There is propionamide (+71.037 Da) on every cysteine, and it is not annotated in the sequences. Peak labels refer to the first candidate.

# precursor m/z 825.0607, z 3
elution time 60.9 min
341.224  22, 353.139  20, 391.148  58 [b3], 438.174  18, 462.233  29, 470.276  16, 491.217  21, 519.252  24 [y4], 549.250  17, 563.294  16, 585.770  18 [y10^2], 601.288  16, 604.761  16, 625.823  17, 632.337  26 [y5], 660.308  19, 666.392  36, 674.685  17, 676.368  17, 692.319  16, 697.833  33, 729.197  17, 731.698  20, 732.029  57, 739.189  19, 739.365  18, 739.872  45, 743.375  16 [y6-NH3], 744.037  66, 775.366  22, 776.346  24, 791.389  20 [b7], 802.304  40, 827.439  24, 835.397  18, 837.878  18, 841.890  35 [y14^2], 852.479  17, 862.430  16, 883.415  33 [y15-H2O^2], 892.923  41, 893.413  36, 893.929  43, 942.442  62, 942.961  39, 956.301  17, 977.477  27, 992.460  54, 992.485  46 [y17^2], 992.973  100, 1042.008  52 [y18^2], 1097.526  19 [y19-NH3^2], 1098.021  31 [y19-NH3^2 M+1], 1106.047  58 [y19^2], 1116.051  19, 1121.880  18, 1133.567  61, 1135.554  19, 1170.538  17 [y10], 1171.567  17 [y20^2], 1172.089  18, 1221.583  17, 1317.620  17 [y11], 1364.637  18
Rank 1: MMQVTVTTTYFGHSEQISQER
ID confidence: highly likely, 90%
Precursor error: +7.6 ppm; Backbone bonds with an ion: 9 of 20; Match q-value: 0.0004; Protein match: Transmembrane protein 106B (TMEM106B, Q9NUM4); Protein positions: 227-247; Species: Homo sapiens; Neutral mass: 2472.160 Da

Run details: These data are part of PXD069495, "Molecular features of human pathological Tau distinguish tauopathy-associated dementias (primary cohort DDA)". Source species: Homo sapiens. Conditions of this sample: material: cerebral cortex; clinical group: chronic traumatic encephalopathy; extract: sarkosyl-insoluble fraction. Proteins were subjected to digestion with trypsin. MS instrument: timsTOF Pro.